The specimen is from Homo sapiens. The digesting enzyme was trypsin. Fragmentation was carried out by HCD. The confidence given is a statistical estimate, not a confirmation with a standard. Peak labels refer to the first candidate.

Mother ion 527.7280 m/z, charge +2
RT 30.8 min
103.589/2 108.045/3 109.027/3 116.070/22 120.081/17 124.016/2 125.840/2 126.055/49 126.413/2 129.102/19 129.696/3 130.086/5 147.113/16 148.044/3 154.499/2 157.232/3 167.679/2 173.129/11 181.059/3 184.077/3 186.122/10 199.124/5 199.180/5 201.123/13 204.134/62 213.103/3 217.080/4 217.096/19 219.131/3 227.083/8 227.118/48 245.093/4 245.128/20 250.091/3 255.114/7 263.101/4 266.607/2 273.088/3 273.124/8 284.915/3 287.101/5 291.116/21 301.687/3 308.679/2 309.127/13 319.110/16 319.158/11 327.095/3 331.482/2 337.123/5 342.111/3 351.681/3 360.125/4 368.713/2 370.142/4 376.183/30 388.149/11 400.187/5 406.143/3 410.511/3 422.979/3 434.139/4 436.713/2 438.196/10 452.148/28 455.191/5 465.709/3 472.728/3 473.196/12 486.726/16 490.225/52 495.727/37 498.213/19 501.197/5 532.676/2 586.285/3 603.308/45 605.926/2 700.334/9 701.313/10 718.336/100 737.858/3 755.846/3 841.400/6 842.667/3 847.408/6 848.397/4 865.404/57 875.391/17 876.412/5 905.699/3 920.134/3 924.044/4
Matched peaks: 147.11 = y1 +K, 204.13 = y2 +G, 319.16 = y3 +D, 376.18 = y4 +G, 490.23 = y5 +N, 603.31 = y6 +L, 718.34 = y7 +D, 865.40 = y8 +F, 337.12 = b2 +(ac)-M(ox)F, 452.15 = b3 +D, 129.10 = y1-H2O, 130.09 = y1-NH3, 186.12 = y2-H2O, 473.20 = y5-NH3, 586.29 = y6-NH3, 701.31 = y7-NH3, 273.12 = b2-CH4SO, 319.11 = b2-H2O, 388.15 = b3-CH4SO, 434.14 = b3-H2O, 309.13 = a2, 495.73 = prec-CH4SO++, 263.10 = internal FD, 287.10 = internal NGD, 120.08 = Imm-F
Possible sequences:
1. (ac)-M(ox)FDLNGDGK | very strong, 99%
Mods: acetylation on the N-terminus and oxidation on M1
Precursor mass error: -2.1 ppm
Organism: Homo sapiens
Residues the ladder does not order: none